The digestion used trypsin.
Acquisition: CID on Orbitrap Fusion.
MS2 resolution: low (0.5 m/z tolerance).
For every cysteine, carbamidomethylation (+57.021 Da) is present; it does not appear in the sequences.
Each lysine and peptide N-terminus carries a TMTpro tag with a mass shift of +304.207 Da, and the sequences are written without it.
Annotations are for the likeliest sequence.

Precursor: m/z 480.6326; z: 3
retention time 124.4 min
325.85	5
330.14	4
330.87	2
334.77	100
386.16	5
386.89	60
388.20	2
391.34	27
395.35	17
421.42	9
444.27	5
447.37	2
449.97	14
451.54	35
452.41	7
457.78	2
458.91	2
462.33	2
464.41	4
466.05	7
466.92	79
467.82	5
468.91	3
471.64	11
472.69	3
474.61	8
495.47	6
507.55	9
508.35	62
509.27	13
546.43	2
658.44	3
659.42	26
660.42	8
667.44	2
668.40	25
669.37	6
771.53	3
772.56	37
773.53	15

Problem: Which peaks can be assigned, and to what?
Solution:
451.54 y1
508.35 y2
668.40 y3
334.77 y3 2+
391.34 y4 2+
546.43 b3
659.42 b4
772.56 b5
386.89 b5 2+
466.92 b6 2+
495.47 b7 2+
457.78 b6-H2O 2+
452.41 y1 iso1
509.27 y2 iso1
660.42 b4 iso1
669.37 y3 iso1
773.53 b5 iso1

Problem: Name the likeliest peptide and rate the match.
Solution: ALGLLCGK [firm, 99%]

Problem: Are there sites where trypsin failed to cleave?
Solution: Zero.

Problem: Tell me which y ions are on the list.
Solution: y1, y2, y3 and y4.